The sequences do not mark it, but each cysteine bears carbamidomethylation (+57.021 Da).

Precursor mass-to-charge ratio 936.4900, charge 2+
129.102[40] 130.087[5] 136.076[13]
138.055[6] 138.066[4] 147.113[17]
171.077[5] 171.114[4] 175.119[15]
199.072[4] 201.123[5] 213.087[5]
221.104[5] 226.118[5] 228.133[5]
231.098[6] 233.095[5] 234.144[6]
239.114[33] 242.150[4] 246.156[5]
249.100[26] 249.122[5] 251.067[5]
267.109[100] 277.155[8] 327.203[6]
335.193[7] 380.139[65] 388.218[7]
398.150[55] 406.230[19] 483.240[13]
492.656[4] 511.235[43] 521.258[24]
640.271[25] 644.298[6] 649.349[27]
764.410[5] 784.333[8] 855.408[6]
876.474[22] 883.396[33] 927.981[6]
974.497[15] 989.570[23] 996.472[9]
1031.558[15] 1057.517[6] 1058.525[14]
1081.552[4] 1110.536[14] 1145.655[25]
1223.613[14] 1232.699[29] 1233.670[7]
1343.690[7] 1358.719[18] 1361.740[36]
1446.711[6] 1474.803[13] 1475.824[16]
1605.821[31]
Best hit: HEMIESGVINLKDATSK, probability 90%
Formula: C79H134N22O28S; Error: +10.5 ppm; Observed mass: 1870.965 Da; Stretches of unproven order: H1-E2
Annotation:
| m/z | ion |
|---|---|
| 129.10 | y(1)-H2O |
| 130.09 | y(1)-NH3 |
| 147.11 | y(1) |
| 228.13 | int IN |
| 234.14 | y(2) |
| 239.11 | a(2) |
| 249.10 | b(2)-H2O |
| 267.11 | b(2) |
| 327.20 | int VIN |
| 335.19 | y(3) |
| 380.14 | b(3)-H2O |
| 388.22 | y(4)-H2O |
| 398.15 | b(3) |
| 406.23 | y(4) |
| 483.24 | a(4) |
| 511.24 | b(4) |
| 521.26 | y(5) |
| 640.27 | b(5) |
| 649.35 | y(6) |
| 784.33 | b(7) |
| 855.41 | a(8) |
| 876.47 | y(8) |
| 883.40 | b(8) |
| 927.98 | precursor-NH3(2+) |
| 989.57 | y(9) |
| 996.47 | b(9) |
| 1110.54 | b(10) |
| 1145.66 | y(11) |
| 1223.61 | b(11) |
| 1232.70 | y(12) |
| 1343.69 | y(13)-H2O |
| 1361.74 | y(13) |
| 1474.80 | y(14) |
| 1605.82 | y(15) |

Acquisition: The analysed material came from Homo sapiens. Sample details: material: colon mucosa biopsy (sigmoid); clinical group: ulcerative colitis (non-inflamed tissue); method: nanoLC C18, Q Exactive Plus, positive DDA, label-free. For these spectra the fragmentation method was HCD.